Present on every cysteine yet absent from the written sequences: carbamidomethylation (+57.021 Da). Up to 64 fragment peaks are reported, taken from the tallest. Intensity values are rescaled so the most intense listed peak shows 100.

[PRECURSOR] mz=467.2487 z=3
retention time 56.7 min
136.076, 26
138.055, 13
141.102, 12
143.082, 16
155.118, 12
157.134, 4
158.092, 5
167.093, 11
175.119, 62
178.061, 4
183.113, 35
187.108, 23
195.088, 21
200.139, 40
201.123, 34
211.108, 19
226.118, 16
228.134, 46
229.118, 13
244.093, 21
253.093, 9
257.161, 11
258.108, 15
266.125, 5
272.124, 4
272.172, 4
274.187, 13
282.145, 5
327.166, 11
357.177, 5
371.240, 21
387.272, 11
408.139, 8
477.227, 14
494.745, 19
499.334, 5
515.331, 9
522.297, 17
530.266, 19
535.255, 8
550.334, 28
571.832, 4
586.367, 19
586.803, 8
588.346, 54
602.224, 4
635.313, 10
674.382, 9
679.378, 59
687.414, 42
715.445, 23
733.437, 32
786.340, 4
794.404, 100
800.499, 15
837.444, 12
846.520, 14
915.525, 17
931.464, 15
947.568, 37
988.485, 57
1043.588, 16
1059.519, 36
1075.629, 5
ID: INLAGHDEYIVR
Confidence: 99%
Competing matches: none
Mods: none | Monoisotopic mass: 1398.7256 Da | Error: -0.9 ppm | Cleavages seen: 10 of 11 | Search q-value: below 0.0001 | Organism: Cajanus cajan | Measured neutral mass: 1398.724 Da | Residues whose order the peaks leave open: I1-N2
Labelled peaks: 794.404 y(6); 175.119 y(1); 679.378 y(5); 988.485 y(8); 228.134 b(2); 200.139 a(2); 1059.519 y(9); 550.334 y(4); 136.076 Y immonium; 195.088 int GH; 494.745 y(8)++; 211.108 b(2)-NH3; 530.266 y(9)++; 931.464 y(7); 274.187 y(2); 167.093 int GH-CO; 257.161 y(2)-NH3; 387.272 y(3); 635.313 y(11)-NH3++; 253.093 int HD; 586.803 y(10)++; 408.139 int DEY; 158.092 y(1)-NH3; 266.125 int AGH
Likely interfering peptide: VEPQTLFSKPVR [z=3] - 229.118 b(2); 371.240 y(3); 499.334 y(4); 586.367 y(5); 733.437 y(6); 846.520 y(7); 947.568 y(8); 1075.629 y(9)

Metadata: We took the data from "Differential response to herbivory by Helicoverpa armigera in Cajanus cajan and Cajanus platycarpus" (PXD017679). Species of origin: Cajanus cajan. Conditions of this sample: material: leaf. Peptides were produced with trypsin as the protease. Instrument of acquisition: Q Exactive HF.